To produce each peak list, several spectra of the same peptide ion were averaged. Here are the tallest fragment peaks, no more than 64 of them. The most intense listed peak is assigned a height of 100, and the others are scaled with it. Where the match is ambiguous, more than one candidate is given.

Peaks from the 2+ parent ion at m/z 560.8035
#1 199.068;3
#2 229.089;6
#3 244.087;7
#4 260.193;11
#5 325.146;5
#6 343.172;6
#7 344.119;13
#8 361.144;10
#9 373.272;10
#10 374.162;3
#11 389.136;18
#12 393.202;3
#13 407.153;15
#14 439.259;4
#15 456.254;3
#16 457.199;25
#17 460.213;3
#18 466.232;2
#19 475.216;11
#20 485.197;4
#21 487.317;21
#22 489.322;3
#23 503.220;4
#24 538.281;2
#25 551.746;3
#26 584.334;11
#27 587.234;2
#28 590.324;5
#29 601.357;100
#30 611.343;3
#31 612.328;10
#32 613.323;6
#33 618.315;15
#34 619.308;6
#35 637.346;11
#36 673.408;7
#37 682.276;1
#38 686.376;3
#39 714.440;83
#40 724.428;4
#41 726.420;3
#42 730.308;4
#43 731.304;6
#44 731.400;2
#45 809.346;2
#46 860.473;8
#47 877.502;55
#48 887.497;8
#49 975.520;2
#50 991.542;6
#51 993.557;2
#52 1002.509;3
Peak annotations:
260.193,y2 +LK
373.272,y3 +L
487.317,y4 +N
601.357,y5 +N
714.440,y6 +I
877.502,y7 +Y
439.259,y7(2+)
991.542,y8 +N
244.087,b2 +EN
407.153,b3 +Y
584.334,y5-17
860.473,y7-17
389.136,b3-18
730.308,b6-18
229.089,NN internal
Putative peptide: ENYINNLLK [99%]
Mods: none | Elemental formula: C50H81N13O16

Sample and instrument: Taxon: Zea mays. Fragmentation was carried out by CID.